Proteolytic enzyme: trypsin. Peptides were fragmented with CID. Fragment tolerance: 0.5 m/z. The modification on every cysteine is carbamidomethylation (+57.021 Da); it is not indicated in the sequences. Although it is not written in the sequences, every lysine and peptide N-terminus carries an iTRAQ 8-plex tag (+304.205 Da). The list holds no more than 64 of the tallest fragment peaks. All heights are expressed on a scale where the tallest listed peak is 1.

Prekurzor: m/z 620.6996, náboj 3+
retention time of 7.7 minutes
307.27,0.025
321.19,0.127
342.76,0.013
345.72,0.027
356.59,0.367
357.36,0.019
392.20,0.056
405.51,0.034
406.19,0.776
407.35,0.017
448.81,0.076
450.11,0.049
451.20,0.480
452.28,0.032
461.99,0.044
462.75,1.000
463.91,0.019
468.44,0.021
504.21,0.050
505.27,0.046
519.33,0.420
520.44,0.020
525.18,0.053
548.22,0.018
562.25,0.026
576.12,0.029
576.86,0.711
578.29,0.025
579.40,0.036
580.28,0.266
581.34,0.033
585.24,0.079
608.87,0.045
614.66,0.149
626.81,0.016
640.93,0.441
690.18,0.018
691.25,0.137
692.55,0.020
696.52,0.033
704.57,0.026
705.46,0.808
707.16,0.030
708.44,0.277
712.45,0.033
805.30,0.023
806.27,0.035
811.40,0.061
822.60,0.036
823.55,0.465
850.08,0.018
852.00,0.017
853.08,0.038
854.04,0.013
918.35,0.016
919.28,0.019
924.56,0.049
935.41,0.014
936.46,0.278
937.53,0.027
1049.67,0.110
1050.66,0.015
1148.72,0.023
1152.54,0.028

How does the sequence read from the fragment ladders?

Taking the precursor at m/z 620.6996 with its charge of 3+, we get a neutral mass of 1859.077 Da.

y series, read from the C-terminus, beginning at water plus a proton (19.018):
y1 451.20: +432.18 = K(+304.21)
y2 580.28: +129.08 = E
y3 708.44: +128.16 = Q
y4 823.55: +115.11 = D
y5 936.46: +112.91 = L/I
y6 1049.67: +113.21 = L/I
y7 1148.72: +99.05 = V
From the last y ion to the intact peptide (MH+): 711.36 = an unresolved gap

The b series goes from the N-terminus, and its starting value is a proton (1.007):
b2 504.21: +503.20 = a mass that would fit A + Q, after taking off the terminal +304.21
b4 712.45: +208.24 = a mass that would fit A + H
b5 811.40: +98.95 = V
b6 924.56: +113.16 = L/I
b8 1152.54: +227.98 = a mass that would fit D + L/I, or E + V, or M + P, or N + N
Between the last b ion and the whole peptide (MH+ - H2O): 689.53 = an unresolved gap

Partial sequence: [gap 503.20][gap 208.24]VLLDQEK. L = Leu or Ile.

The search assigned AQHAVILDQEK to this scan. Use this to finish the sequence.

- [iTRAQ8plex]-AQ: calculated 503.301, observed 503.20
- HA: calculated 208.096, observed 208.24
Calculated mass 1859.073 Da; observed 1859.077 Da.

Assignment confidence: 99%
Fragment ions: b3++ (321.19), b4++ (356.59), b5++ (406.19), y1+ (451.20), y1+ iso1 (452.28), b6++ (462.75), b2+ (504.21), b7++ (519.33), y6++ (525.18), y2-H2O+ (562.25), b8++ (576.86), y2+ (580.28), y2+ iso1 (581.34), p-H2O+++ (614.66), b9++ (640.93), y3-NH3+ (691.25), b10++ (705.46), y3+ (708.44), b4+ (712.45), y4-H2O+ (805.30), b5+ (811.40), y4+ (823.55), b6+ (924.56), y5+ (936.46), y5+ iso1 (937.53), y6+ (1049.67), y6+ iso1 (1050.66), y7+ (1148.72), b8+ (1152.54)